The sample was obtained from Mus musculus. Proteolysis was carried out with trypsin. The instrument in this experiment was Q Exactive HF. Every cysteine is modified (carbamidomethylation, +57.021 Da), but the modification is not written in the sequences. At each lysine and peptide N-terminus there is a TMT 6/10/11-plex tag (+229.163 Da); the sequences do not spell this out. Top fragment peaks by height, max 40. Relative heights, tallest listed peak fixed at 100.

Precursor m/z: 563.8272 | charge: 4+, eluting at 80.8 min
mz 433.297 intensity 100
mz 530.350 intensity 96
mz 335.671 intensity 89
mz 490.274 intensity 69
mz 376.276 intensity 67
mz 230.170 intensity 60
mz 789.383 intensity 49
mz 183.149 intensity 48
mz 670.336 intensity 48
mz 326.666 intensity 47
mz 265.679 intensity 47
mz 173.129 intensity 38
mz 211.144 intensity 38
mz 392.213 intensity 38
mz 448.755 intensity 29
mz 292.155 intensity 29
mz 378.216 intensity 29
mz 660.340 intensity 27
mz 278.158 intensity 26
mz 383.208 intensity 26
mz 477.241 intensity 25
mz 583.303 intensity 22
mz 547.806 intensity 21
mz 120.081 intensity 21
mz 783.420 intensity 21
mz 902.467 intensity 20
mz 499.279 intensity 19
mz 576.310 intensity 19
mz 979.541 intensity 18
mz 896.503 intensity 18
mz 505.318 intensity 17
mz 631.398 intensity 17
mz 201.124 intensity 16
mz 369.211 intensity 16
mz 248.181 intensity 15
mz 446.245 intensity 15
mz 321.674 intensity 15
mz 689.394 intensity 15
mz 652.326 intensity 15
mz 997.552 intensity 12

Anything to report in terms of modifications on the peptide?
No.

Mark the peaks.
433.297: y2; 530.350: y3; 335.671: b4^2; 490.274: b7-H2O^2; 376.276: y1; 230.170: whole tag; 183.149: internal PL-CO; 670.336: b4; 326.666: b4-H2O^2; 265.679: y3^2; 173.129: internal SI-CO; 211.144: internal PL; 392.213: b5^2; 448.755: b6^2; 292.155: b3^2; 383.208: b5-H2O^2; 583.303: b3; 547.806: b8^2; 783.420: b5; 499.279: b7^2; 979.541: b7-H2O; 896.503: b6; 631.398: y4; 201.124: internal SI; 446.245: b2; 652.326: b4-H2O; 997.552: b7

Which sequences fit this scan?
ESHSILTPLVSLDTPGK (near certain, 99%)
Probable co-eluting peptide: SDIDEIVLVGGSTR (3+, m/z 563.98): 477.241: y5; 576.310: y6; 660.340: b4; 689.394: y7; 789.383: b5; 902.467: b6